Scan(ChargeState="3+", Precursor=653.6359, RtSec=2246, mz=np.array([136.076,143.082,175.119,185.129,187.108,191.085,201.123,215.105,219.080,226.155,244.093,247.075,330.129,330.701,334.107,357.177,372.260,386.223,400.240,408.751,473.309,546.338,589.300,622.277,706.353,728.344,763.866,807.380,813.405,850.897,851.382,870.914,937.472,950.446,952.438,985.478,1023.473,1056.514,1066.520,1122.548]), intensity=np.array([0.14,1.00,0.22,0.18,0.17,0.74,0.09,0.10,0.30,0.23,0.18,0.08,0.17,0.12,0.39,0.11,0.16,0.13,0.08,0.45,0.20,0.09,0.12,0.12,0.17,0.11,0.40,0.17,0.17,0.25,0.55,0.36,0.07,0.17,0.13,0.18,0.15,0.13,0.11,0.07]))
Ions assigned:
372.260  y3
473.309  y4
985.478  y8
1056.514  y9
706.353  y12(2+)
763.866  y13(2+)
813.405  y14(2+)
870.914  y15(2+)
219.080  b2
334.107  b3
191.085  a2
330.129  internal DVD
Interpretation: SMDVDLNQAHMEDTPKK [almost certain]
Modified residues: none; Calculated monoisotopic mass: 1957.8874 Da; Precursor error: -0.8 ppm; Intensity explained: 38%; Backbone bonds with an ion: 8 of 16; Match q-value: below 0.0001; Order taken from the database: S1-M2, L6-Q8, H10-D13, P15-K17

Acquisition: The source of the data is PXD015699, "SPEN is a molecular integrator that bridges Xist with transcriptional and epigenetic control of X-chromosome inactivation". Sampled organism(s): Mus musculus. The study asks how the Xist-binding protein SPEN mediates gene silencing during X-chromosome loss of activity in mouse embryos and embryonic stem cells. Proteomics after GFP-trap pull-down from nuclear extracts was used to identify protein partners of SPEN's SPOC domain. The protease used was trypsin. MS2 spectra: HCD, acquired on Q Exactive HF-X.